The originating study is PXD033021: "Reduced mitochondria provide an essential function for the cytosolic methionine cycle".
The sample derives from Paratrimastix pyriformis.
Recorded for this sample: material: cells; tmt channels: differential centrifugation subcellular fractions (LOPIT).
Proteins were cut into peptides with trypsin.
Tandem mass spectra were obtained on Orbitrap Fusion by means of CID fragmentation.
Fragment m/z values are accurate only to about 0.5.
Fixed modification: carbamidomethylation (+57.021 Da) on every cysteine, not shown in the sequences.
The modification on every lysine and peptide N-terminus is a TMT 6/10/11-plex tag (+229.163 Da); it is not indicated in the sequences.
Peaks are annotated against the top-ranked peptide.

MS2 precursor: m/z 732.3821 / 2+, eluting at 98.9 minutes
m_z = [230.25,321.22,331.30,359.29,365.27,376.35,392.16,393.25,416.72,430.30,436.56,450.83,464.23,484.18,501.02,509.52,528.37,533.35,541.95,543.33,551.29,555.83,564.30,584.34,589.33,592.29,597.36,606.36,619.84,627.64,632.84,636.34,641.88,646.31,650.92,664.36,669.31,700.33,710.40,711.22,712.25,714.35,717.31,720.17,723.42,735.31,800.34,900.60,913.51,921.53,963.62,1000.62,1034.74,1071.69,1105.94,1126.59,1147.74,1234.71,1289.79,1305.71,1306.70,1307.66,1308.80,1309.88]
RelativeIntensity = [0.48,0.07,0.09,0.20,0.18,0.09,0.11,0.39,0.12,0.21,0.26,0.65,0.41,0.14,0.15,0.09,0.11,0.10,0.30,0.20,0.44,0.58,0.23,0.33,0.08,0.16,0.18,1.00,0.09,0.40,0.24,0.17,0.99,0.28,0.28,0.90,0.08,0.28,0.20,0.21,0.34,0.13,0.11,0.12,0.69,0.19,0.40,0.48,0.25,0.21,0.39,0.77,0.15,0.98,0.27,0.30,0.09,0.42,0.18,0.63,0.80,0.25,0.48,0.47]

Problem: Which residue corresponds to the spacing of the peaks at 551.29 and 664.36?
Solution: The step is 113.07; leucine or isoleucine (L/I) has residue mass 113.08 and matches it.

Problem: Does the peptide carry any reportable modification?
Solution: No modification to report.

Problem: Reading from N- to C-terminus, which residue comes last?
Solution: Arginine, symbol R.

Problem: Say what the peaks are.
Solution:
800.34,y6
913.51,y7 +L
1000.62,y8 +S
501.02,y8^2
1071.69,y9 +A
393.25,b1 +Y
464.23,b2 +A
551.29,b3 +S
664.36,b4 +L
735.31,b5 +A
963.62,b7 +PM
1126.59,b8 +Y
1289.79,b9 +Y
321.22,y2-NH3
484.18,y3-NH3
533.35,b3-H2O
646.31,b4-H2O
365.27,a1
636.34,a4
723.42,precursor-H2O^2

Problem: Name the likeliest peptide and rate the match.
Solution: YASLAPMYYR
Estimated confidence: very high
Close rivals: -

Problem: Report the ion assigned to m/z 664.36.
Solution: Peak m/z 664.36 -> b4: the first 4 residues (YASL), charge 1+.

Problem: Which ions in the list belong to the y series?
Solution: y6, y7, y8 and y9.